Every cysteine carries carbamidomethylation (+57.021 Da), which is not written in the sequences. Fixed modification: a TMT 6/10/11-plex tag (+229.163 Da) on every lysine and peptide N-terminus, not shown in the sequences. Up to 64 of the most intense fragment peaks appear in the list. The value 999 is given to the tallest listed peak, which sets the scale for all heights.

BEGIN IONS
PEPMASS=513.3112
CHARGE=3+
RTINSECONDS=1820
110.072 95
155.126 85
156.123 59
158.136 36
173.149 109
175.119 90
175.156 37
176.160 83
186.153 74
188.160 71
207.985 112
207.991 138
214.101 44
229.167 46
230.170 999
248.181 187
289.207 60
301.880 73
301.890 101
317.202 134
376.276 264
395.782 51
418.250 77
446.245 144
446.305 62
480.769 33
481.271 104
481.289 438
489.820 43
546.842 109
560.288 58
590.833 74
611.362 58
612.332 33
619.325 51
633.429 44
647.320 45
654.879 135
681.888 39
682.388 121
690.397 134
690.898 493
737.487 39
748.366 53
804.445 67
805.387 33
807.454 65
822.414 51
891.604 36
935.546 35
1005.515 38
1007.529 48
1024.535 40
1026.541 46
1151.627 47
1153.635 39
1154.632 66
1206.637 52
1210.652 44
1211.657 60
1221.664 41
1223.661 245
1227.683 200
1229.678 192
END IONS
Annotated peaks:
376.276: y1
395.782: y3²⁺
891.604: y4
446.305: y4²⁺
489.820: y5²⁺
546.842: y6²⁺
611.362: y7²⁺
317.202: b1
446.245: b2
560.288: b3
647.320: b4
748.366: b5
805.387: b6
289.207: a1
418.250: a2
619.325: a4
230.170: tag ion
Assignment: SENSTGKK
Certainty: 99%
Next best: none
Modified residues: only the fixed ones
Formula: C57[13C]12H119N14[15N]3O21
Calculated mass: 1536.9080 Da
Precursor mass error: +2.4 ppm
Backbone bonds with an ion: 7 of 7
From protein: Atypical kinase COQ8A, mitochondrial (Coq8a, Q60936)
Position in protein: 236-243
Organism: Mus musculus
Observed mass: 1536.912 Da
Order not shown by the fragments: none

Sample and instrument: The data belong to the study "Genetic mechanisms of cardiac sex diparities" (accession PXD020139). Organism(s): Mus musculus. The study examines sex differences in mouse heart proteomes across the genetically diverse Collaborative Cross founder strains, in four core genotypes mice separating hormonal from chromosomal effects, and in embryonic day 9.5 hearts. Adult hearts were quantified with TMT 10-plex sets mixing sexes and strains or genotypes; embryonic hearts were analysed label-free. Protein cleavage by trypsin. The spectra come from Q Exactive HF, and fragmentation was by HCD.